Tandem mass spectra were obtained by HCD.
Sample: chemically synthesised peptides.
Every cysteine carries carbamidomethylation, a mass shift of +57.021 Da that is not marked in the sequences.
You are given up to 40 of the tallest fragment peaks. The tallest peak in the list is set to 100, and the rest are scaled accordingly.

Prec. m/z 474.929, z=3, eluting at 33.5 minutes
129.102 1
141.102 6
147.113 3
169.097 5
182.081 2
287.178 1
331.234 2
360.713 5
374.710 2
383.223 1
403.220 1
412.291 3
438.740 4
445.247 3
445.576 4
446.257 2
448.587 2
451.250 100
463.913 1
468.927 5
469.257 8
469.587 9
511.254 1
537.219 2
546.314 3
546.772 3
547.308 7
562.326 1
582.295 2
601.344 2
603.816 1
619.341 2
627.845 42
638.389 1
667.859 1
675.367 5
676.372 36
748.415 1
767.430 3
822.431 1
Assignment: APYRIFQTDAIK
Estimated confidence: very high
Molecular formula: C66H103N17O18; Theoretical neutral mass: 1421.7667 Da; Share of listed intensity explained: 88%; Order not fixed by the main ion series: R4-I5
Identified fragments: y1-H2O (129.102), a2 (141.102), y1 (147.113), b2 (169.097), y3 (331.234), b6^2 (374.710), b7^2 (438.740), y4 (446.257), y11^3 (451.250), prec-H2O^3 (468.927), prec-NH3^3 (469.257), prec-NH3^3 isotope (469.587), y9^2 (546.314), b9^2 (546.772), y5 (547.308), b10^2 (582.295), b5 (601.344), y10^2 (627.845), y11-NH3^2 (667.859), y6 (675.367), y11^2 (676.372), b6 (748.415), y7 (822.431)